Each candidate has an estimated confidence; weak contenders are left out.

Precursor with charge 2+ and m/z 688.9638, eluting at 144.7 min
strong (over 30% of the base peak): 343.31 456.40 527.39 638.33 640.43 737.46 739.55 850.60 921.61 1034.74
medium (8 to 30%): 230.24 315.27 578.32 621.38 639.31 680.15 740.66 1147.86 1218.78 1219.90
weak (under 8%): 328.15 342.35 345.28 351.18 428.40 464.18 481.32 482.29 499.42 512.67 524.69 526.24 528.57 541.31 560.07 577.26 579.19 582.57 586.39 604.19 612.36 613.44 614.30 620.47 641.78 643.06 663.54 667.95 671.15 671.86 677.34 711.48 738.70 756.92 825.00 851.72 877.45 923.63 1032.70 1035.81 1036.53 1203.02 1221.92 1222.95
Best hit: [TMT6plex]-LLALVPPVGLR [0.99]
Modifications: a TMT 6/10/11-plex tag on the N-terminus
Chemical formula: C63[13C]4H118N15[15N]O14
Precursor mass error: +0.9 ppm
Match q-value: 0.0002
Protein match: Inositol 1 (PAPYR_211, A0ABQ8UZI5)
Location: 1225-1235
Protein's organism: Paratrimastix pyriformis
Order taken from the database: P7-V8, G9-R11
Fragment annotation: 315.27 (a1), 343.31 (b1), 345.28 (y3), 428.40 (a2), 456.40 (b2), 499.42 (a3), 527.39 (b3), 528.57 (b3 13C), 541.31 (y5), 621.38 (y6-NH3), 638.33 (y6), 639.31 (y6 13C), 640.43 (b4), 680.15 (p-H2O++), 737.46 (y7), 739.55 (b5), 740.66 (b5 13C), 850.60 (y8), 851.72 (y8 13C), 921.61 (y9), 1032.70 (b8), 1034.74 (y10), 1035.81 (y10 13C)

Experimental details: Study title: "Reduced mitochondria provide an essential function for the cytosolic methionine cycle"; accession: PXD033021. Origin (species): Paratrimastix pyriformis. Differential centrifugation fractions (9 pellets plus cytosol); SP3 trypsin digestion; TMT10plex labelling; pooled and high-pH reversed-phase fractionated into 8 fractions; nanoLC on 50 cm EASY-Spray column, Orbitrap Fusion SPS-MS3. Conditions of this sample: material: cells; tmt channels: differential centrifugation subcellular fractions (LOPIT). Proteins were cut into peptides with trypsin. Which instrument and fragmentation? Orbitrap Fusion and CID. Fragment m/z values are accurate only to about 0.5.